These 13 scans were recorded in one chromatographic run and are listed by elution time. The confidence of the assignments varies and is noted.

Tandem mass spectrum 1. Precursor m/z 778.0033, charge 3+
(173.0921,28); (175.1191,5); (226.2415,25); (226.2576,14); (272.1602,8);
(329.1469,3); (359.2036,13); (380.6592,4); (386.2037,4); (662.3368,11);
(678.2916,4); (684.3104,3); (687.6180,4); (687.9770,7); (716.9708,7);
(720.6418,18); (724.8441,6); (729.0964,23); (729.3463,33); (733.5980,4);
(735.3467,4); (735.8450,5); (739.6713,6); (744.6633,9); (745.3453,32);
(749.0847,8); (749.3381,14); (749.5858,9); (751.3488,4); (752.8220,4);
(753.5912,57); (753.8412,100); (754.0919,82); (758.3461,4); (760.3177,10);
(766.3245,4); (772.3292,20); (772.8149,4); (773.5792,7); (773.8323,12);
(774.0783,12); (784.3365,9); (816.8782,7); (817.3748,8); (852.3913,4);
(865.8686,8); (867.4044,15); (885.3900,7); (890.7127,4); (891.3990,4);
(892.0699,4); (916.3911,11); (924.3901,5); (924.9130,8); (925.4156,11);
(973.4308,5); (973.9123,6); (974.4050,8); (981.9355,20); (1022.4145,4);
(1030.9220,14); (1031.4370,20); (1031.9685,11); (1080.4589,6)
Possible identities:
* TAVNDTYGSRPASSHS[Phospho]NSTGSR	outside chance, 25%
* TAVNDTYGSRPASS[Phospho]HSNSTGSR	outside chance, 15%
* TAVNDTYGSRPASSHSNS[Phospho]TGSR	outside chance, 15%
* TAVNDTYGSRPAS[Phospho]SHSNSTGSR	outside chance, 15%
* none of these	outside chance, 30%
Fragment matches under the best match:
y1 175.1191
y15^2 784.3365
y16^2 865.8686
y17^2 916.3911
y18^2 973.9123
y19^2 1030.9220
y19^3 687.6180
y20^2 1080.4589
y20^3 720.6418
b2 173.0921
b3 272.1602
b4 386.2037
y15-98^2 735.3467
y16-98^2 816.8782
y17-98^2 867.4044
y18-98^2 924.9130
y19-98^2 981.9355
y19-17^2 1022.4145
p-98^3 745.3453
p-17^3 772.3292
internal-VND 329.1469
y15-98^2 isotope 735.8450
y16-98^2 isotope 817.3748
y18-98^2 isotope 925.4156

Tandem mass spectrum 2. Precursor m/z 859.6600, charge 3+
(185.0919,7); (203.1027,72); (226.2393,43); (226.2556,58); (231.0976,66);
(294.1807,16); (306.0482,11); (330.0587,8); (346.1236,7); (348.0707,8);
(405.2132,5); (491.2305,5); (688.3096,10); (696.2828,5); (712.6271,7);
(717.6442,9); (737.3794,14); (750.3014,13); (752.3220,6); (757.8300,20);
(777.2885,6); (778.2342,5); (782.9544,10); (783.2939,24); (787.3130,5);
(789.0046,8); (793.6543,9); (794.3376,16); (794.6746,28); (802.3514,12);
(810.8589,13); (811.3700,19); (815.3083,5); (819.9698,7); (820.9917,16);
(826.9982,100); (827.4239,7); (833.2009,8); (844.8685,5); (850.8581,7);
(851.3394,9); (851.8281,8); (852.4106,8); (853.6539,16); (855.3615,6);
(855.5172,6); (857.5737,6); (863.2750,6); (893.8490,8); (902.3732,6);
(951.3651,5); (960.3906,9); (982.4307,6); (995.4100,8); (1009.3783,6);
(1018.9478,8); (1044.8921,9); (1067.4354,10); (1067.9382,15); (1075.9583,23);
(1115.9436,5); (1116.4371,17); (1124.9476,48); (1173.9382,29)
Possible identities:
* TEN[Deamidated]GSADDS[Phospho]KTNGS[Phospho]AEDGEKEFK	probable, 90%
Matched intensity: 49%
Fragment matches:
y2 294.1807
y6 737.3794
y7 852.4106
y8^2 491.2305
y15^2 893.8490
y16^2 951.3651
y21^2 1173.9382
y21^3 782.9544
b2 231.0976
b3 346.1236
b16^2 863.2750
y3-18 405.2132
y15-98^2 844.8685
y16-98^2 902.3732
y18-98^2 995.4100
y20-98^2 1067.4354
y21-98^2 1124.9476
a2 203.1027
p-98^3 826.9982
p-18^3 853.6539
y21^3 isotope 783.2939
y20-98^2 isotope 1067.9382

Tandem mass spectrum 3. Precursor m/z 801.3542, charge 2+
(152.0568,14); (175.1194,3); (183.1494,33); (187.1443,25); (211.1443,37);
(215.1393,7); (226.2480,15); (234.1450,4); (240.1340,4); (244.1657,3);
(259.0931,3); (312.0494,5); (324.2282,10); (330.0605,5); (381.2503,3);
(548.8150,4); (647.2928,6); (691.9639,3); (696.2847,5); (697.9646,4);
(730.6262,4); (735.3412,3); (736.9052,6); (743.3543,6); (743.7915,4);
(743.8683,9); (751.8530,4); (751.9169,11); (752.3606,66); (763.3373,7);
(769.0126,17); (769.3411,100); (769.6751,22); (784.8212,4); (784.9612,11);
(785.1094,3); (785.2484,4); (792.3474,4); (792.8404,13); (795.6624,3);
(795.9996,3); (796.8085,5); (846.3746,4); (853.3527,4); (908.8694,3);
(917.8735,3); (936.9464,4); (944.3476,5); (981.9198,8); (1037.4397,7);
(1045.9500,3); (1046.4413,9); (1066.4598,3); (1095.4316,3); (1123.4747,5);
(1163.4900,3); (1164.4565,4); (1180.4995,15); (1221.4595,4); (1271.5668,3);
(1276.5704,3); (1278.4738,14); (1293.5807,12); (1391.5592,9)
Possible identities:
* PLLGGGYSNNNNS[Phospho]SK	uncertain, 55%
* PLLGGGYS[Phospho]NNNNSSK	outside chance, 20%
* PLLGGGYSNNNNSS[Phospho]K	outside chance, 15%
Fragment matches under the best match:
y2 234.1450
y8 944.3476
y11 1221.4595
y12 1278.4738
y13 1391.5592
y13^2 696.2847
b2 211.1443
b3 324.2282
b4 381.2503
y8-98 846.3746
y10-98 1066.4598
y11-98 1123.4747
y12-98 1180.4995
y13-98 1293.5807
y13-98^2 647.2928
a2 183.1494
p-98^2 752.3606
p-18^2 792.3474
p-17^2 792.8404

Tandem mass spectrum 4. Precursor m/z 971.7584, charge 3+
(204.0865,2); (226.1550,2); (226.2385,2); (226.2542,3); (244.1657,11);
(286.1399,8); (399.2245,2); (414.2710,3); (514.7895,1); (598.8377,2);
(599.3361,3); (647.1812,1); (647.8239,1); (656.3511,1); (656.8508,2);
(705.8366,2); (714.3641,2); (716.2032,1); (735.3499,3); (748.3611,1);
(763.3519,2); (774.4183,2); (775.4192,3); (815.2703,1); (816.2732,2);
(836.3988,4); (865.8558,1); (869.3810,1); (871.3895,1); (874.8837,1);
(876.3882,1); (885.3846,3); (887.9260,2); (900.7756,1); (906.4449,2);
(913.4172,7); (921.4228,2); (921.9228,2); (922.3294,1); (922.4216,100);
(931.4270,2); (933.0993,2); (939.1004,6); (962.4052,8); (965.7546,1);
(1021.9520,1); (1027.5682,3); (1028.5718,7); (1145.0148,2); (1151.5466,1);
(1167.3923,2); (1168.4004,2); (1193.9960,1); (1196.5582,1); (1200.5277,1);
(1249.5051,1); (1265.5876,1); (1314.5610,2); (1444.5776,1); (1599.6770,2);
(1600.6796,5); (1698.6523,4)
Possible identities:
* DAVLQNDDST[Phospho]PAHPGKS[Phospho]PVRSS[Phospho]PAVK	uncertain, 40%
* DAVLQNDDS[Phospho]TPAHPGKS[Phospho]PVRSS[Phospho]PAVK	outside chance, 20%
* DAVLQNDDST[Phospho]PAHPGKS[Phospho]PVRS[Phospho]SPAVK	outside chance, 10%
* DAVLQNDDST[Phospho]PAHPGKSPVRS[Phospho]S[Phospho]PAVK	outside chance, 5%
* none of these	outside chance, 25%
Fragment matches under the best match:
y4 414.2710
y13^2 735.3499
y16^2 887.9260
y18^2 1021.9520
y21^2 1193.9960
y23^2 1314.5610
b3 286.1399
b4 399.2245
b13 1444.5776
y8-17 906.4449
y21-98^2 1145.0148
y22-17^2 1249.5051
y23-98^2 1265.5876
p-98^3 939.1004
p-18^3 965.7546

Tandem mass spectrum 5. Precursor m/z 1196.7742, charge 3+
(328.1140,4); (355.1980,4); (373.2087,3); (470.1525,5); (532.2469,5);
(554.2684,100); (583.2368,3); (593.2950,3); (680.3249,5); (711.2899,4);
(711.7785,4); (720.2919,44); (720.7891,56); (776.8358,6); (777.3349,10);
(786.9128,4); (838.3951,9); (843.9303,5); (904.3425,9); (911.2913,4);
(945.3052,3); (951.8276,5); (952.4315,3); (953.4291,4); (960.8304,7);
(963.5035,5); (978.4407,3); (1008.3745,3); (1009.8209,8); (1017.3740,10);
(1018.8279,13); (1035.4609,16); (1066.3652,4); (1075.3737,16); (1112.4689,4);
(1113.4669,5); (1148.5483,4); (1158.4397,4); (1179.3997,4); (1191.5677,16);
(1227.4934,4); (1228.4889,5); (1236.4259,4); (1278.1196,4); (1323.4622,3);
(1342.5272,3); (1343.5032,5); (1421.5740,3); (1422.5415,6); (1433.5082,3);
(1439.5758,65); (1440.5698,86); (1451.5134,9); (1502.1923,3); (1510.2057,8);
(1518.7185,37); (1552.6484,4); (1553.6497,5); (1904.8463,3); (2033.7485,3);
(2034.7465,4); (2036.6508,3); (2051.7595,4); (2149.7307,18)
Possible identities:
* DSSGEHYQN[Deamidated]GC[Carbamidomethyl]S[Phospho]QSSDSEIPDDC[Carbamidomethyl]NGTSGYEPK	probable, 90%
Matched intensity: 60%
Fragment matches:
y3 373.2087
y5 593.2950
y6 680.3249
y8 838.3951
y9 952.4315
y10 1112.4689
y11 1227.4934
y12 1342.5272
y13 1439.5758
y13^2 720.2919
y14 1552.6484
y14^2 776.8358
b8 904.3425
b11 1236.4259
b18 2036.6508
b18^2 1018.8279
b19 2149.7307
b19^2 1075.3737
y3-18 355.1980
y13-18 1421.5740
y13-17 1422.5415
y13-18^2 711.2899
y13-17^2 711.7785
b13-98 1433.5082
b17-18^2 945.3052
b18-18^2 1009.8209
b19-98 2051.7595
b19-18^2 1066.3652
internal-PDD 328.1140
y13^2 isotope 720.7891
y14^2 isotope 777.3349
y10 isotope 1113.4669
y11 isotope 1228.4889
y13 isotope 1440.5698
y14 isotope 1553.6497

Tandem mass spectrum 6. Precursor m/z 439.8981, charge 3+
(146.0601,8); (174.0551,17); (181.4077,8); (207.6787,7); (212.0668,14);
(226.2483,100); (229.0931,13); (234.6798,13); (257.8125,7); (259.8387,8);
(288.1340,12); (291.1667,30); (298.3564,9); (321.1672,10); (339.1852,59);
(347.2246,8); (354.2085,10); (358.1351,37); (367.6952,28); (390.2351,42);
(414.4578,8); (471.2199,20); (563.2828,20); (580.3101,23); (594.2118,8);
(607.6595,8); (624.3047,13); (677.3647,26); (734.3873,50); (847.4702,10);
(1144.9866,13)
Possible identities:
* NNELLGPW[Trp->Kynurenin]VGSK	probable, 90%
Matched intensity: 62%
Fragment matches:
y3 291.1667
y4 390.2351
y5 580.3101
y6 677.3647
y6^2 339.1852
y7 734.3873
y7^2 367.6952
y8 847.4702
b2 229.0931
b3 358.1351
b4 471.2199
y5-17 563.2828
b2-17 212.0668
b6-17 624.3047
internal-PW[Trp->Kynurenin] 288.1340

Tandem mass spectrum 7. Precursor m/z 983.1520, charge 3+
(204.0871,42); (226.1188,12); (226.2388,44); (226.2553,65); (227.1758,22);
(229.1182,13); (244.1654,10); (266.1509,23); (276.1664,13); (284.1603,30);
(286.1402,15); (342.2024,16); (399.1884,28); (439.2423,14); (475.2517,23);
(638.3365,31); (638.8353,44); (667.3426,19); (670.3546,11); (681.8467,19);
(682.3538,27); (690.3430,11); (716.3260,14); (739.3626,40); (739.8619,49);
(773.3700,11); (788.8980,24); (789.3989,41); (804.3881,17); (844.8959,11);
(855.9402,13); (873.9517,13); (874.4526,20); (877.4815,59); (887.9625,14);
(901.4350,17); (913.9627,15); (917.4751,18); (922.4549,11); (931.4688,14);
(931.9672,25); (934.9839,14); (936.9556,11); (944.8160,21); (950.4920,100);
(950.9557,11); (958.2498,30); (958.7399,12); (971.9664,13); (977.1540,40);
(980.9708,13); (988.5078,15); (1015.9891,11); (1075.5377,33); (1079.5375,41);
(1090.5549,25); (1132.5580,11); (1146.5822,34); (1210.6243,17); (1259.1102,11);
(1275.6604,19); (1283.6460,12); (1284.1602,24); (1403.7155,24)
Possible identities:
* SPVFGLS[Phospho]PTRN[Deamidated]GHLSGLASALNSQGPSSK	probable, 90%
Matched intensity: 37%
Fragment matches:
y5 475.2517
y7 690.3430
y8 804.3881
y9 917.4751
y10 988.5078
y11 1075.5377
y12 1146.5822
y15 1403.7155
y18^2 855.9402
y22^2 1090.5549
y25^2 1259.1102
b3 284.1603
b13^2 716.3260
b16^2 844.8959
b17^2 901.4350
b18^2 936.9556
b20^2 1015.9891
y26-98^2 1283.6460
b3-18 266.1509
b7-98 670.3546
b13-98^2 667.3426
b18-98^2 887.9625
b19-17^2 971.9664
p-98^3 950.4920
p-18^3 977.1540

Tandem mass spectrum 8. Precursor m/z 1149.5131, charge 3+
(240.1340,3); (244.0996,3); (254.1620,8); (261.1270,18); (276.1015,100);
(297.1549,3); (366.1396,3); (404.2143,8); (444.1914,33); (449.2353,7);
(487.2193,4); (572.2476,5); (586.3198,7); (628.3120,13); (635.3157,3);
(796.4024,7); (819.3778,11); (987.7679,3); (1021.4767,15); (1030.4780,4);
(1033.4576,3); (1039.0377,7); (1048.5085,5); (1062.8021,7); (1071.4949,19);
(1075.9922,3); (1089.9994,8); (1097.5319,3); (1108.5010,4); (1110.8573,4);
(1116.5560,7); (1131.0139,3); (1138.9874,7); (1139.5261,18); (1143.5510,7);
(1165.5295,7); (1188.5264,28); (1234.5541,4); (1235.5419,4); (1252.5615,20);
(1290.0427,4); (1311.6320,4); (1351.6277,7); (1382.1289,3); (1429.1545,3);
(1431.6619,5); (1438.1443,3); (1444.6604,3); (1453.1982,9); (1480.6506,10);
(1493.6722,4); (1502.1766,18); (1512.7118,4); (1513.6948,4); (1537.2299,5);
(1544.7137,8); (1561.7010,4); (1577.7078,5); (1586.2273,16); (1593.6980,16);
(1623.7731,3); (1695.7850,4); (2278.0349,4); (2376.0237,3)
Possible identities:
* RPPGGS[Phospho]PTYSTGSQSAHWDNIVPMGTLQPAPC[Carbamidomethyl]	outside chance, 30%
* RPPGGSPTYSTGSQS[Phospho]AHWDNIVPMGTLQPAPC[Carbamidomethyl]	outside chance, 20%
* RPPGGSPTYS[Phospho]TGSQSAHWDNIVPMGTLQPAPC[Carbamidomethyl]	outside chance, 15%
* RPPGGSPTYSTGS[Phospho]QSAHWDNIVPMGTLQPAPC[Carbamidomethyl]	outside chance, 15%
* none of these	outside chance, 20%
Fragment matches under the best match:
y2 276.1015
y4 444.1914
y5 572.2476
y10 1071.4949
y14 1512.7118
b2 254.1620
b21^2 1138.9874
b22 2376.0237
b22^2 1188.5264
b27^2 1438.1443
b28^2 1502.1766
b30^2 1586.2273
b16-98 1513.6948
b20-98^2 1033.4576
b21-98^2 1089.9994
b22-98 2278.0349
b22-98^2 1139.5261
b27-18^2 1429.1545
b28-98^2 1453.1982
b28-17^2 1493.6722
b30-98^2 1537.2299
b30-17^2 1577.7078
internal-QPA 297.1549
internal-PMGTLQ 628.3120

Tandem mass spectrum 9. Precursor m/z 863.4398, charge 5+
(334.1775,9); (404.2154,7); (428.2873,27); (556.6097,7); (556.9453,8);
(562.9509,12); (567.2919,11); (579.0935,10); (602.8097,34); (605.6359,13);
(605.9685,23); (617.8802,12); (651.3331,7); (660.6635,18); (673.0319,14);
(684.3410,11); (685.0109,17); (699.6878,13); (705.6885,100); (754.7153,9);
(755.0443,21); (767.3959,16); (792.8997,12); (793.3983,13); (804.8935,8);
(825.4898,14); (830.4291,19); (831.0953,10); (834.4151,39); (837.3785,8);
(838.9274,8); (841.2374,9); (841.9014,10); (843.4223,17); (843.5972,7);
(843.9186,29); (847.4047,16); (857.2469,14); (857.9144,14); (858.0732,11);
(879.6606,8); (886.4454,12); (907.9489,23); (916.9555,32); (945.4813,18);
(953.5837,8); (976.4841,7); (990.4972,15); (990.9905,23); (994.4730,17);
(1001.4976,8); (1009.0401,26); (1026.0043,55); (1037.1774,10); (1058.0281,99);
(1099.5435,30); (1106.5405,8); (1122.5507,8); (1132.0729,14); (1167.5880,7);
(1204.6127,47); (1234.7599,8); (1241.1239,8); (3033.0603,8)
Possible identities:
* FEHLHLLGEGAPPDATFFAFPQTESGNS[Phospho]PLAKPNSVPAIK selected as M+1	favoured, 75%
* FEHLHLLGEGAPPDATFFAFPQTES[Phospho]GNSPLAKPNSVPAIK selected as M+1	outside chance, 10%
Fragment matches under the best match:
y4 428.2873
y8 825.4898
y9 953.5837
y12 1234.7599
y12^2 617.8802
y16^2 830.4291
y18^2 945.4813
y20^2 1058.0281
y20^3 705.6885
y21^3 754.7153
y32^3 1122.5507
b10^2 567.2919
b11 1204.6127
b11^2 602.8097
b12^2 651.3331
b15^2 792.8997
b16^2 843.4223
b17^2 916.9555
b18^2 990.4972
b18^3 660.6635
b19^2 1026.0043
b19^3 684.3410
b20^2 1099.5435
y17-17^2 886.4454
y20-98^2 1009.0401
b16-18^2 834.4151
b17-18^2 907.9489
y21^3 isotope 755.0443
b15^2 isotope 793.3983
b16^2 isotope 843.9186
b18^2 isotope 990.9905

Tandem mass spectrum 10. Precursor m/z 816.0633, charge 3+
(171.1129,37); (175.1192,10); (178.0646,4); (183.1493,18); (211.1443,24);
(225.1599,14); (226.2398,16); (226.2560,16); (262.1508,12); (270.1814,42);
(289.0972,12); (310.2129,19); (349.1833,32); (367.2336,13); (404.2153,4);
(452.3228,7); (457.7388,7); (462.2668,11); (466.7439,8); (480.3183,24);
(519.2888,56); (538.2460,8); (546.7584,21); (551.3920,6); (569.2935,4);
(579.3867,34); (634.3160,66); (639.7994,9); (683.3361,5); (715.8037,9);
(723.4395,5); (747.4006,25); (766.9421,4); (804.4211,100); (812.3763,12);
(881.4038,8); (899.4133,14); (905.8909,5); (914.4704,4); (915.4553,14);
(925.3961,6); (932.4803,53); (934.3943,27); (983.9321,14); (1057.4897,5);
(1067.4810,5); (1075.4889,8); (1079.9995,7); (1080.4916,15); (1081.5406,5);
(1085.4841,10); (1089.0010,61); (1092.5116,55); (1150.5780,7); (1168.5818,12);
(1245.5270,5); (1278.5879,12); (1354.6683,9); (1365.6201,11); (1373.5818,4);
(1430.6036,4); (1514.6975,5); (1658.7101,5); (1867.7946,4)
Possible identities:
* GLVPLVGSN[Deamidated]NESWC[Carbamidomethyl]QGLDGLSSR	uncertain, 55%
* GLVPLVGSNN[Deamidated]ESWC[Carbamidomethyl]QGLDGLSSR	uncertain, 45%
Fragment matches under the best match:
y1 175.1192
y2 262.1508
y3 349.1833
y4 462.2668
y5 519.2888
y6 634.3160
y7 747.4006
y8 804.4211
y9 932.4803
y9^2 466.7439
y10 1092.5116
y10^2 546.7584
y11 1278.5879
y11^2 639.7994
y12 1365.6201
y16^2 905.8909
y17 1867.7946
y17^2 934.3943
y18^2 983.9321
y20^2 1089.0010
b2 171.1129
b3 270.1814
b4 367.2336
b5 480.3183
b6 579.3867
b8 723.4395
b12 1168.5818
b13 1354.6683
b14 1514.6975
y9-18 914.4704
y9-17 915.4553
y9-18^2 457.7388
y10-17 1075.4889
y10-17^2 538.2460
y17-18^2 925.3961
y20-18^2 1079.9995
y20-17^2 1080.4916
b12-18 1150.5780
a5 452.3228
a6 551.3920
internal-PL-28 183.1493
internal-PL 211.1443
internal-C[Carbamidomethyl]Q 289.0972
internal-LVP 310.2129
internal-PLVGSN[Deamidated] 569.2935

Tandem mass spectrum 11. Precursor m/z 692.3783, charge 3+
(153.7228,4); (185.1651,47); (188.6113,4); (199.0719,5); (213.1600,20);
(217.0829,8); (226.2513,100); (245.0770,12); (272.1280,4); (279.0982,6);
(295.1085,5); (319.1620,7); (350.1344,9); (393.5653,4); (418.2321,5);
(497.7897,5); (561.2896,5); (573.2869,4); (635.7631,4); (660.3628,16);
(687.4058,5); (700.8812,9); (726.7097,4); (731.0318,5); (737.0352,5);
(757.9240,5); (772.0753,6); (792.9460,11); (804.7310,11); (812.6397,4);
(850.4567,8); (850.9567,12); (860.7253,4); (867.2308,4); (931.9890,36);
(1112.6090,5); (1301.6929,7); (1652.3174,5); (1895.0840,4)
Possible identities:
* LVYDALVW[Trp->Kynurenin]SSLHGLVVGDK	outside chance, 35%
* none of these	favoured, 65%
Fragment matches:
y3 319.1620
y4 418.2321
y7 687.4058
y12 1301.6929
y13^2 700.8812
y15^2 792.9460
y16^2 850.4567
y17^2 931.9890
b2 213.1600
a2 185.1651
internal-YDA 350.1344
y16^2 isotope 850.9567

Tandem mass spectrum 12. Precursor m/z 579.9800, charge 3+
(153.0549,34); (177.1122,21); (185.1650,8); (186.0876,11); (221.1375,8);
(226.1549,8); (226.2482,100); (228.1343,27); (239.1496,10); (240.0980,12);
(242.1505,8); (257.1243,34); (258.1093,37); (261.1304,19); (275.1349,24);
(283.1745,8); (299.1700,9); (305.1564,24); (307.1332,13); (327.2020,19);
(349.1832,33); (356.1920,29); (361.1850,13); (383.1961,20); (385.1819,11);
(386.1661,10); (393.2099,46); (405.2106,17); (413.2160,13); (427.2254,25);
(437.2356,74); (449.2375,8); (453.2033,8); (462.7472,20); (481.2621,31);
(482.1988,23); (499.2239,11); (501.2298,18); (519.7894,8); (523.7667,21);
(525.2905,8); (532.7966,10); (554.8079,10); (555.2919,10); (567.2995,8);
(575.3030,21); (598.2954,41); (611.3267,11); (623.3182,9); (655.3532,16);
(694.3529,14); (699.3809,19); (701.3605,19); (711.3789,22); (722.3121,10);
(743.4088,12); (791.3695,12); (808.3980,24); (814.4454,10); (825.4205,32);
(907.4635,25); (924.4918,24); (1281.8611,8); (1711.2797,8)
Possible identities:
* QNANAVLNVIANLQQQ	probable, 90%
Matched intensity: 33%
Fragment matches:
y2 275.1349
y6 701.3605
y7 814.4454
b5 499.2239
b6 598.2954
b7 711.3789
b8 825.4205
b9 924.4918
y2-18 257.1243
y2-17 258.1093
y3-18 385.1819
y3-17 386.1661
b5-17 482.1988
b7-17 694.3529
b8-17 808.3980
b9-17 907.4635
internal-IAN 299.1700
internal-VLN 327.2020
internal-NLQ 356.1920

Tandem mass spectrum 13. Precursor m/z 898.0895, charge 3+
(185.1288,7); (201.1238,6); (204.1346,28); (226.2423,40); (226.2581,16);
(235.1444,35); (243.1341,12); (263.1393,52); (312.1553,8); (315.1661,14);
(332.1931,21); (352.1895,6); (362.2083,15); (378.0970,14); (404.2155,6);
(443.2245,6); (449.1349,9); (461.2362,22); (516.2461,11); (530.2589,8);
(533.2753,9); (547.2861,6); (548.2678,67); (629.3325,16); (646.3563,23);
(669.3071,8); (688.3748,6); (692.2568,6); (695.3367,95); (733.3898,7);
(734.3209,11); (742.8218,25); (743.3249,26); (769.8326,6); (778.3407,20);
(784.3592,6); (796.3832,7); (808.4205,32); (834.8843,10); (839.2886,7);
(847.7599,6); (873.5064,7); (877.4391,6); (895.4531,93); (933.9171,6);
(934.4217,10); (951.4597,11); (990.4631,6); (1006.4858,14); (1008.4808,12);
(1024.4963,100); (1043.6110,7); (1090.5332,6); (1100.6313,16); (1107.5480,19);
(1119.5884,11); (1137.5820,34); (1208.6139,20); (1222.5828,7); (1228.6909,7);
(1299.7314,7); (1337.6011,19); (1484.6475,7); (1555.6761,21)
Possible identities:
* VYVGNLSW[Dioxidation]GVDDM[Oxidation]ALESLFSEQGK	probable, 90%
Matched intensity: 75%
Fragment matches:
y2 204.1346
y3 332.1931
y4 461.2362
y5 548.2678
y6 695.3367
y7 808.4205
y8 895.4531
y9 1024.4963
y10 1137.5820
y11 1208.6139
b2 263.1393
b3 362.2083
b5 533.2753
b6 646.3563
b7 733.3898
b8 951.4597
b9 1008.4808
b10 1107.5480
b11 1222.5828
b12 1337.6011
b13 1484.6475
b14 1555.6761
y3-17 315.1661
y4-18 443.2245
y5-18 530.2589
y8-18 877.4391
y9-18 1006.4858
y14-18^2 784.3592
b5-17 516.2461
b6-17 629.3325
b9-18 990.4631
a2 235.1444
internal-AL 185.1288
internal-LS 201.1238
internal-LE 243.1341
internal-DDM[Oxidation] 378.0970
internal-DDM[Oxidation]A 449.1349

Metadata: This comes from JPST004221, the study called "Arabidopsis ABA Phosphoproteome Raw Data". The sample was taken from Arabidopsis thaliana. The sample: strain: Col-0; genotype: wild type; material: shoot; treatment: abscisic acid (ABA); dose: 50 µM; time: 90 min; extract: phosphopeptide enrichment (HAMMOC). The protease here was trypsin. Mass spectrometer: Q Exactive. Fragmentation method: HCD.